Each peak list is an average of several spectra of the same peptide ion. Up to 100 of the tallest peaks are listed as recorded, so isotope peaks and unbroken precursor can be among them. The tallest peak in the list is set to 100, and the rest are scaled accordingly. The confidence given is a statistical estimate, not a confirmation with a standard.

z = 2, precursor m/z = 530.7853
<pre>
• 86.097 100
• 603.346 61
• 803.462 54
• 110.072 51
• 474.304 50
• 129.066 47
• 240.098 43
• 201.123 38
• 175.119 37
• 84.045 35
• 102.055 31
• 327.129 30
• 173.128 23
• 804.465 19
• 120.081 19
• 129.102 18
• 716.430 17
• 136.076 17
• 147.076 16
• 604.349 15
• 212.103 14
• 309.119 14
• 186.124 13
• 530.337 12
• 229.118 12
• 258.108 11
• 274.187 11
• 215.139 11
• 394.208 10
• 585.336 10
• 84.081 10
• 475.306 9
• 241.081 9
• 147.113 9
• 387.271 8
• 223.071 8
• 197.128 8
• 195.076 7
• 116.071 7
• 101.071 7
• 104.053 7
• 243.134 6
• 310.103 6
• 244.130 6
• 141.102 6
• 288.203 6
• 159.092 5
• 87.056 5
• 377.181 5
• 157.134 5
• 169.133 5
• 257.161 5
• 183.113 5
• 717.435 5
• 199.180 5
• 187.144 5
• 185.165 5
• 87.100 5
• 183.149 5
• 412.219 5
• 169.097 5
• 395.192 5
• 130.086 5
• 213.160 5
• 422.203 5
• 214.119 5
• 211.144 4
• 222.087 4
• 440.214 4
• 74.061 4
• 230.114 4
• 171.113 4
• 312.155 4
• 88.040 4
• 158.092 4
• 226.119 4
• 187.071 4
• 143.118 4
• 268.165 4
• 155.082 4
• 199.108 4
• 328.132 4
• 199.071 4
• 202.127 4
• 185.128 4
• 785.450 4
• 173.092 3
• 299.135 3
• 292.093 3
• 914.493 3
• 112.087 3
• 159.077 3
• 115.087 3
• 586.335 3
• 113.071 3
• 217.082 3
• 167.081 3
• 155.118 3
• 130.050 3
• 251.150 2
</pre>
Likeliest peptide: EQSLESLVR
Estimated confidence: 0.99
Mods: none
Formula: C44H77N13O17
Calculated mass: 1059.5560 Da
Explained intensity: 60%
Protein match: Diguanylate cyclase DgcP (dgcP, P76245)
Position in protein: 16-24
Order taken from the database: E1-Q2
Matched peaks:
m/z 175.119: y1
m/z 274.187: y2
m/z 387.271: y3
m/z 474.304: y4
m/z 603.346: y5
m/z 716.430: y6
m/z 803.462: y7
m/z 258.108: b2
m/z 158.092: y1-NH3
m/z 257.161: y2-NH3
m/z 585.336: y5-H2O
m/z 785.450: y7-H2O
m/z 914.493: y8-NH3
m/z 240.098: b2-H2O
m/z 241.081: b2-NH3
m/z 327.129: b3-H2O
m/z 440.214: b4-H2O
m/z 102.055: a1
m/z 230.114: a2
m/z 173.128: int. SL-CO
m/z 183.113: int. SL-H2O
m/z 185.165: int. LV-CO
m/z 199.071: int. ES-H2O
m/z 201.123: int. SL
m/z 213.160: int. LV
m/z 215.139: int. LE-CO
m/z 217.082: int. ES
m/z 243.134: int. LE
m/z 84.045: imm(E-H2O)
m/z 86.097: imm(L/I)
m/z 101.071: imm(Q)
m/z 112.087: imm(R-NH3)
m/z 87.100: imm(L/I) iso1
m/z 202.127: int. SL iso1
m/z 328.132: b3-H2O iso1
m/z 475.306: y4 iso1
m/z 586.335: y5-H2O iso1
m/z 604.349: y5 iso1
m/z 717.435: y6 iso1
m/z 804.465: y7 iso1

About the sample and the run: The biological material was derived from Escherichia coli. Fragmentation was done with HCD.